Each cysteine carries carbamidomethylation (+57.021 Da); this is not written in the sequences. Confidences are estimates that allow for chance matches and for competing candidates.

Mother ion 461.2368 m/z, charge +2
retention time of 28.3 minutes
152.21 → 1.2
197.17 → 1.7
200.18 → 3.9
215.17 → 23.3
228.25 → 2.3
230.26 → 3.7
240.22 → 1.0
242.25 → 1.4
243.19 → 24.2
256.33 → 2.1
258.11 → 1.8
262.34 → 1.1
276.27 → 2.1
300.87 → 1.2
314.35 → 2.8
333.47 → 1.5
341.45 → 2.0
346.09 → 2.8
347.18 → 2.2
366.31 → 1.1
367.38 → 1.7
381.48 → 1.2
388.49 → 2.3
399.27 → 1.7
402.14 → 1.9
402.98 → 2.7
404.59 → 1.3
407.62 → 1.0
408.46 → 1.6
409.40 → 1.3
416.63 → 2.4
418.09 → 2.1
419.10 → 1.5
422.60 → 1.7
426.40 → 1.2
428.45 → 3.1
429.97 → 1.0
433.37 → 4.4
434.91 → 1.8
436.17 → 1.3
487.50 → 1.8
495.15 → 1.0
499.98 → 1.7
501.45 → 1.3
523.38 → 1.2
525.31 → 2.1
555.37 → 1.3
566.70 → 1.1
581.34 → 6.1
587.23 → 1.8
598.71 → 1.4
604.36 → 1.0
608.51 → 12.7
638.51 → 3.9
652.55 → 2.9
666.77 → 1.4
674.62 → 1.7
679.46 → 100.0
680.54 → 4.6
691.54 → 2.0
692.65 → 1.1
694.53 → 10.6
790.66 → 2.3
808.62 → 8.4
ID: LEAFNAEK [0.95]
Modifications: none; Chemical formula: C41H64N10O14; Precursor error: -1.4 ppm; Explained intensity: 62%; Bond coverage: 4 of 7; Measured neutral mass: 920.459 Da; Residues whose order the peaks leave open: F4-A6, E7-K8
Fragment matches:
* 276.27 = y2
* 608.51 = y5
* 679.46 = y6
* 808.62 = y7
* 243.19 = b2
* 314.35 = b3
* 215.17 = a2
* 433.37 = a4
* 680.54 = y6 M+1

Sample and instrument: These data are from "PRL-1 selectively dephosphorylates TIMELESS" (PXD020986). The sample is from Drosophila melanogaster. Sample details: strain: S2; material: cells, immunoprecipitated gel band. Digested with trypsin. Which instrument and fragmentation? LTQ Orbitrap Elite and CID. Fragment masses are of low resolution, good to about 0.5 m/z.